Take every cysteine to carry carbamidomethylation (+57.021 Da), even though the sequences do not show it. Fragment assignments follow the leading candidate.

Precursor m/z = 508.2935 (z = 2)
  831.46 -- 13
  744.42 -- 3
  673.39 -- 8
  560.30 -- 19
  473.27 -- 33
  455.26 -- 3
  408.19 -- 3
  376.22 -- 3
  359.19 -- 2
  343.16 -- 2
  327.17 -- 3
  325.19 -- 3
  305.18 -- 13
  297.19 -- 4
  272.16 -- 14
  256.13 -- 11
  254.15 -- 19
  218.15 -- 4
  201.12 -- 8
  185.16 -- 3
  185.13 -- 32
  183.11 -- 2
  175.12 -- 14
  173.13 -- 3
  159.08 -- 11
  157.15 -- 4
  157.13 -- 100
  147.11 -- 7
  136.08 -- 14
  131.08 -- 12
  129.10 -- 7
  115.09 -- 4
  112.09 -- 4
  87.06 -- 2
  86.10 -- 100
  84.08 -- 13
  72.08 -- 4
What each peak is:
147.11 → y1+
218.15 → y2+
305.18 → y3+
376.22 → y4+
473.27 → y5+
560.30 → y6+
673.39 → y7+
744.42 → y8+
831.46 → y9+
185.13 → b2+
272.16 → b3+
129.10 → y1-H2O+
201.12 → y2-NH3+
359.19 → y4-NH3+
455.26 → y5-H2O+
254.15 → b3-H2O+
325.19 → b4-H2O+
157.13 → a2+
131.08 → internal SA-CO
159.08 → internal SA
256.13 → internal SPA
327.17 → internal PASA
84.08 → K-NH3 immonium
86.10 → L/I immonium
Leading candidate: ALSALSPASAK
Confidence: 0.99
Alternative assignments: none close
Modifications: none
Elemental formula: C44H78N12O15
Calculated monoisotopic mass: 1014.5710 Da
Intensity explained: 88%
Neutral mass: 1014.572 Da

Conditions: The sample was sourced from Microbacterium sp. LEw-1055. Recorded for this sample: strain: Viu22. Proteolytic enzyme: trypsin. Instrument | Q Exactive HF.